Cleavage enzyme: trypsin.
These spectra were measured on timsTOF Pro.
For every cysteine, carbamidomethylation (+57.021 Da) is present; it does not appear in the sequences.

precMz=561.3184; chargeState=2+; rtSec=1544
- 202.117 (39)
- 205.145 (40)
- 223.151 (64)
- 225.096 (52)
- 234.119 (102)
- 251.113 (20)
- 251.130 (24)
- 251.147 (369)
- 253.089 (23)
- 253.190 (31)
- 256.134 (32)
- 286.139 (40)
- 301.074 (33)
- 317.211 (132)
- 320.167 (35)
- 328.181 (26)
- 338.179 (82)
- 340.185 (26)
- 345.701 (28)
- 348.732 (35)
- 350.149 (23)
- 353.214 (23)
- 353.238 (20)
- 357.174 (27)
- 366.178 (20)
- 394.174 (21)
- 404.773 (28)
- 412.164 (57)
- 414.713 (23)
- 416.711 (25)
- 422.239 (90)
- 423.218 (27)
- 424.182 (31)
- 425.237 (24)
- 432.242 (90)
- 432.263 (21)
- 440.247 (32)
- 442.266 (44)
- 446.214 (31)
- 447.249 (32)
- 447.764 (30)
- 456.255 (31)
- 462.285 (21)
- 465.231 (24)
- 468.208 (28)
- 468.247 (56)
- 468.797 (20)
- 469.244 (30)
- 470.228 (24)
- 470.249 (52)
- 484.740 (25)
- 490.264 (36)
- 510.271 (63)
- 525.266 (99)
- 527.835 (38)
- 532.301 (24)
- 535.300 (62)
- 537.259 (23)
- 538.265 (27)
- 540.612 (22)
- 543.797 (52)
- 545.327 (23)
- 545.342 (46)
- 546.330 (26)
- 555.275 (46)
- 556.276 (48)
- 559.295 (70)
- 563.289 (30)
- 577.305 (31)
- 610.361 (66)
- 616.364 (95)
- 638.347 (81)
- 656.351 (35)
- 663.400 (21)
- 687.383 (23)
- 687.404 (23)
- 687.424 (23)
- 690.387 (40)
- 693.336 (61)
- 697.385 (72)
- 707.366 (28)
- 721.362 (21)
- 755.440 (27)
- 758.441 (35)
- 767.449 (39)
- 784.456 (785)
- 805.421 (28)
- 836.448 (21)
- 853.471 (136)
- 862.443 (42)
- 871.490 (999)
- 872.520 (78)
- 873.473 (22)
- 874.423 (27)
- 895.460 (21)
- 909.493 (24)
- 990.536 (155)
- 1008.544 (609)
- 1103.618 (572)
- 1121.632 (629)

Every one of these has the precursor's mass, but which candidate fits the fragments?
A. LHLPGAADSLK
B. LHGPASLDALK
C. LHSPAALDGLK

Answer: C (LHSPAALDGLK).

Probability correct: 0.99
Fragment assignments: 223.151 = a(2), 225.096 = int(HS), 251.147 = b(2), 286.139 = int(LDG), 320.167 = b(3)-18, 338.179 = b(3), 345.701 = b(7)(2+), 357.174 = int(ALDG), 432.242 = y(4), 468.247 = int(PAALD), 525.266 = int(PAALDG), 545.327 = y(5), 559.295 = b(6)-18, 577.305 = b(6), 616.364 = y(6), 687.404 = y(7), 690.387 = b(7), 784.456 = y(8), 805.421 = b(8), 853.471 = y(9)-18, 862.443 = b(9), 871.490 = y(9), 990.536 = y(10)-18, 1008.544 = y(10), 1121.632 = precursor